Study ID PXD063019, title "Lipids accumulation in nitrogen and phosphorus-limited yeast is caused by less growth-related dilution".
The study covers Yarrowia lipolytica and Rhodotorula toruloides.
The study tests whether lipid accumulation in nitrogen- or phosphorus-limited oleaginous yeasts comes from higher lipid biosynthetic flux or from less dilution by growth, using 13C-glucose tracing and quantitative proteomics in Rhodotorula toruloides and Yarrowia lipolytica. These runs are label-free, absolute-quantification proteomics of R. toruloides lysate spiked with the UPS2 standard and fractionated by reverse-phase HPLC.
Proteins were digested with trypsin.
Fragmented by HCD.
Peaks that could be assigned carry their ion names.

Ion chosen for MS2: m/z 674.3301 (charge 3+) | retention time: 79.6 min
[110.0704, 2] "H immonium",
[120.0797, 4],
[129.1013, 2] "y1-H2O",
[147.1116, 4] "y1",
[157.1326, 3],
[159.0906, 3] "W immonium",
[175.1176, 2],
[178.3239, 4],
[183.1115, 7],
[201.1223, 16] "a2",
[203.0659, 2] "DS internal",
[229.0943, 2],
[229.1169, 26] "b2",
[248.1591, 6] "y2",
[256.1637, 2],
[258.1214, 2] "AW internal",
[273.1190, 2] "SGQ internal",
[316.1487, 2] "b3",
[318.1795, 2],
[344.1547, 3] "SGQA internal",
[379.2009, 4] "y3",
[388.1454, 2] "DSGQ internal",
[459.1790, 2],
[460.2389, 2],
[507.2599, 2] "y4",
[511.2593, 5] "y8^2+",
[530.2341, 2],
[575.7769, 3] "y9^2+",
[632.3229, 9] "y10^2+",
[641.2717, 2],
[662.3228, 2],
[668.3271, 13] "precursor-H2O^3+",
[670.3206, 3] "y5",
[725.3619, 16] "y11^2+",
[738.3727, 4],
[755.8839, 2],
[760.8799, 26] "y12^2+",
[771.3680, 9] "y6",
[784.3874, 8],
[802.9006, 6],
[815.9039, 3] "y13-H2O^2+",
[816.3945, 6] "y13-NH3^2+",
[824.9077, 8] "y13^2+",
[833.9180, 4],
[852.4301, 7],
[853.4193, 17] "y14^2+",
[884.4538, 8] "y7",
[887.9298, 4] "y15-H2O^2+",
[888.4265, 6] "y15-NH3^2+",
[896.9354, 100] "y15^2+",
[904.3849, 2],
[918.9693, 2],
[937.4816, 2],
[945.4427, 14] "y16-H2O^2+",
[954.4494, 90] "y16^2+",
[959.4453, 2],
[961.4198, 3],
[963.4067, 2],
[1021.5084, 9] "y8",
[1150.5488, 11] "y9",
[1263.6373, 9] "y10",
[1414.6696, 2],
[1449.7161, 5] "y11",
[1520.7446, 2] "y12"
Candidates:
1) IDSGQAWLEHLTYQMTK	near certain, 99%
Elemental formula: C90H137N23O28S | Precursor mass error: -1.9 ppm | Precursor neutral mass: 2019.968 Da | Residues the ladder does not order: none